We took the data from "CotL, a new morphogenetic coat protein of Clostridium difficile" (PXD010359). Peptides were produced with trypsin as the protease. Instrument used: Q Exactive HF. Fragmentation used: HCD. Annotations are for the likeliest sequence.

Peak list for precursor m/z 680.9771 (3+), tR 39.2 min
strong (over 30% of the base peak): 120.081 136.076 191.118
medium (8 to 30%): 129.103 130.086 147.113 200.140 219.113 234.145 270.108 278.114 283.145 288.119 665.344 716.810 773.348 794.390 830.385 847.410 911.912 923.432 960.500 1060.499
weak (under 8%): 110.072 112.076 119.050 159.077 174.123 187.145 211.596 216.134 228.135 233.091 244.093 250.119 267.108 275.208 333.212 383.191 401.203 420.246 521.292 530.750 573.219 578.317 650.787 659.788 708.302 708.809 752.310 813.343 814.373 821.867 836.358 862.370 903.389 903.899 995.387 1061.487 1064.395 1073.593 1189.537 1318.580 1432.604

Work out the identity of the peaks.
[(147.113, "y1"), (234.145, "y2"), (333.212, "y3"), (420.246, "y4"), (521.292, "y5"), (578.317, "y6"), (665.344, "y7"), (794.390, "y8"), (923.432, "y9"), (1060.499, "y10"), (530.750, "y10²⁺"), (1189.537, "y11"), (1318.580, "y12"), (659.788, "y12²⁺"), (1432.604, "y13"), (716.810, "y13²⁺"), (773.348, "y14²⁺"), (830.385, "y15²⁺"), (911.912, "y16²⁺"), (219.113, "b2"), (129.103, "y1-H2O"), (130.086, "y1-NH3"), (216.134, "y2-H2O"), (650.787, "y12-H2O²⁺"), (708.302, "y13-NH3²⁺"), (821.867, "y15-NH3²⁺"), (903.389, "y16-NH3²⁺"), (752.310, "b13-NH3²⁺"), (191.118, "a2"), (159.077, "int. GT"), (200.140, "int. NL-CO"), (228.135, "int. NL"), (244.093, "int. NE"), (250.119, "int. YN-CO"), (267.108, "int. EH"), (278.114, "int. YN"), (110.072, "imm H"), (120.081, "imm F"), (136.076, "imm Y"), (708.809, "y13-NH3²⁺ 13C")]

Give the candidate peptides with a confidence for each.
AFYNLNEEHEESGTSVSK (confident, 99%)

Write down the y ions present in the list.
y1, y2, y3, y4, y5, y6, y7, y8, y9, y10, y11, y12, y13, y14, y15 and y16.

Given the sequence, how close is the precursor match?
The error is +1.1 ppm, given a calculated m/z of 680.9764.

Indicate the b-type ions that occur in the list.
b2.

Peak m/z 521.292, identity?
m/z 521.292 is identified as y5, representing the last 5 residues (TSVSK), charge 1+.